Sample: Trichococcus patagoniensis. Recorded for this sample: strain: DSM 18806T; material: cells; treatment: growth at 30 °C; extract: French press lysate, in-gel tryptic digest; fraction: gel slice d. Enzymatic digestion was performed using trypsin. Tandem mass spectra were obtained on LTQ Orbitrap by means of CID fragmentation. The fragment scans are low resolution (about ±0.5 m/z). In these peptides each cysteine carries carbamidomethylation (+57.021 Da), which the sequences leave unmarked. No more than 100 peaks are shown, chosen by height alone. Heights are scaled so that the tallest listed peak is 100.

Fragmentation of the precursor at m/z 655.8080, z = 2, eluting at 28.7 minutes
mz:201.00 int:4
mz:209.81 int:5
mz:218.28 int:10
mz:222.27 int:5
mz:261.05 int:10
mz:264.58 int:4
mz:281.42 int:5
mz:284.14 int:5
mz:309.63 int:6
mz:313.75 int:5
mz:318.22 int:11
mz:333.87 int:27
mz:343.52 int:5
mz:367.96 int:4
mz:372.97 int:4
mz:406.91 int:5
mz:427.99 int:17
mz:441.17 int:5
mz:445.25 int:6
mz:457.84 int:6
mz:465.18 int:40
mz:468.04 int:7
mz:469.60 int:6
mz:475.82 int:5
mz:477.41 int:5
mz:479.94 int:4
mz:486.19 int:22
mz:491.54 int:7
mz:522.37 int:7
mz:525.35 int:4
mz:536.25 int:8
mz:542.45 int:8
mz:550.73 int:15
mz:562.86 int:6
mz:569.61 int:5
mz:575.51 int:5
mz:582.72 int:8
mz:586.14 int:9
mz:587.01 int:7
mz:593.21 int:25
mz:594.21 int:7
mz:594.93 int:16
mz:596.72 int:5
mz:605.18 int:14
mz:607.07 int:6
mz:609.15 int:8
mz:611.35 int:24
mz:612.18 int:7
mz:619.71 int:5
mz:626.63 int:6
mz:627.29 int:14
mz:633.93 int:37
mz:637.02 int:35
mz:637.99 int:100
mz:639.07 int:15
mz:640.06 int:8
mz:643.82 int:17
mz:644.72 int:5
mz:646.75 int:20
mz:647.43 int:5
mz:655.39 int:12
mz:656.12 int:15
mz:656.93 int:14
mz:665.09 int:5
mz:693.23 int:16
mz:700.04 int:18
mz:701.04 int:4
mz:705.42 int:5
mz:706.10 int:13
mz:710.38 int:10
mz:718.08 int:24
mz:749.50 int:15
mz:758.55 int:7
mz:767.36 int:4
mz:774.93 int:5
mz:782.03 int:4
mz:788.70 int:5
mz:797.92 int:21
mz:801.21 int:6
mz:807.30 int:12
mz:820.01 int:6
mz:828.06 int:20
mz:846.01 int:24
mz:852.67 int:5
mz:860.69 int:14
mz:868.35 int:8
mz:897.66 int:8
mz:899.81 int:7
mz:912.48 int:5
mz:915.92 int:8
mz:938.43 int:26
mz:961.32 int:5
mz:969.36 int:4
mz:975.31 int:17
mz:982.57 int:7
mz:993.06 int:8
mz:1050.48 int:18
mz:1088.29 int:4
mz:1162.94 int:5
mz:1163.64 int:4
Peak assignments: y(2) (261.05) | y(3) (318.22) | b(4) (372.97) | y(4) (465.18) | b(5)-H2O (486.19) | y(5) (593.21) | y(5) isotope (594.21) | b(6) (605.18) | precursor-H2O++ (646.75) | y(6) (706.10) | b(7) (718.08) | y(7) (807.30) | y(8) (938.43) | b(9)-H2O (975.31) | b(10) (1050.48)
Top hit: AGDEMTLQFGNK (99%)
Order not fixed by the main ion series: A1-E4, N11-K12